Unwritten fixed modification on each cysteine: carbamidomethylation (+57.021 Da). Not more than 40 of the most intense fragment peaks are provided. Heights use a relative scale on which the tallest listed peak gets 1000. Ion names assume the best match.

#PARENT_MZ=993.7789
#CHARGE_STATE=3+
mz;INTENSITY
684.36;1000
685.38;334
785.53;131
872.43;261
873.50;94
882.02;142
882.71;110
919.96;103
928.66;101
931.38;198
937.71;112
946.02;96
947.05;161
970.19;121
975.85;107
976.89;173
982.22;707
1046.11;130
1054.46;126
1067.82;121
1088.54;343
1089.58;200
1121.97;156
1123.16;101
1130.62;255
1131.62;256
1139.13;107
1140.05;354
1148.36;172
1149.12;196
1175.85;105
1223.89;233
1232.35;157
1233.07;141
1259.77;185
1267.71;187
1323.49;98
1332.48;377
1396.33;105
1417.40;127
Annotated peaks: 684.36 y6; 785.53 y7 +T; 872.43 y8 +S; 1088.54 y10 +TD; 946.02 y17^2; 1067.82 y19^2 +EN; 1131.62 y20^2 +Q; 1232.35 y22^2 +NS; 1267.71 y23^2 +A; 1332.48 y24^2 +E; 1396.33 y25^2 +Q; 931.38 y25^3; 1054.46 b19^2; 1148.36 b21^2 +ST; 685.38 y6 isotope; 873.50 y8 isotope; 1089.58 y10 isotope
Likeliest peptide: STQEANSQENETKDNSQTDSTPPTEIK (0.99)
Calculated mass: 2978.3225 Da; Error: -2.6 ppm; Matched intensity: 51%; Bond coverage: 11 of 26; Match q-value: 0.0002; Protein's organism: Magallana gigas

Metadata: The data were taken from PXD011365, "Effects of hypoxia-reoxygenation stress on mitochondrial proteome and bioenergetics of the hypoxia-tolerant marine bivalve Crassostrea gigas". The specimen is from Magallana gigas. Conditions of this sample: material: gill mitochondria; extract: phosphoprotein-enriched mitochondrial proteins. Protein cleavage by trypsin. Expect fragment mass errors of up to 0.5 m/z.